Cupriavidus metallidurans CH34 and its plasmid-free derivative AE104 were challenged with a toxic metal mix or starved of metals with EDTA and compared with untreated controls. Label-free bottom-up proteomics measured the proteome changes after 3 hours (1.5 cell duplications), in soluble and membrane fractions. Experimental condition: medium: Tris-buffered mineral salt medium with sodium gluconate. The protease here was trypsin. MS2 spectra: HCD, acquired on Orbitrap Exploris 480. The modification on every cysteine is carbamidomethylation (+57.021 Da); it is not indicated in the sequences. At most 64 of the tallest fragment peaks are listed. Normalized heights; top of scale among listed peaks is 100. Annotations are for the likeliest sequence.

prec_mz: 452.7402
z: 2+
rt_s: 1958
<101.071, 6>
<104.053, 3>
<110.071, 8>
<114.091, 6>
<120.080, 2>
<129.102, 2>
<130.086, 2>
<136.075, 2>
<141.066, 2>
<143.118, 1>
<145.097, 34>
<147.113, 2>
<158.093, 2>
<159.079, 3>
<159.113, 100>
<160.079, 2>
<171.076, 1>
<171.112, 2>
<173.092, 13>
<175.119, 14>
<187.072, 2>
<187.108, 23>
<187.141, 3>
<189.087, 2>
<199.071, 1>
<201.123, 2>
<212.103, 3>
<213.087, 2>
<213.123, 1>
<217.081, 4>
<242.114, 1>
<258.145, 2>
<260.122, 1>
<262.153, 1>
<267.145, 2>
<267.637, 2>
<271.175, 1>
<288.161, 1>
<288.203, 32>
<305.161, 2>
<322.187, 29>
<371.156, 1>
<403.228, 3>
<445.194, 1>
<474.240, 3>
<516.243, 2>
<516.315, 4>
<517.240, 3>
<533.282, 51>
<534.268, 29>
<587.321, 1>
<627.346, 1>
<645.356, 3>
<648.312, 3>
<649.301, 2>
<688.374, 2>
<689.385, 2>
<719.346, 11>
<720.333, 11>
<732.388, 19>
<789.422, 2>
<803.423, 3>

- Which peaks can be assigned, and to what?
  175.119 y(1) +R
288.203 y(2) +I
403.228 y(3) +D
516.315 y(4) +I
645.356 y(5) +E
732.388 y(6) +S
803.423 y(7) +A
173.092 b(2) +TA
260.122 b(3) +S
158.093 y(1)-NH3
271.175 y(2)-NH3
627.346 y(5)-H2O
242.114 b(3)-H2O
371.156 b(4)-H2O
145.097 a(2)
445.194 internal SEID

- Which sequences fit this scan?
  TASEIDIR, probability 99%
Probable second peptide in the scan: SVADPNFR/2 at m/z 453.23, with b(2) 187.108, b(3) 258.145, y(2) 322.187, y(4) 533.282, y(5) 648.312, y(6) 719.346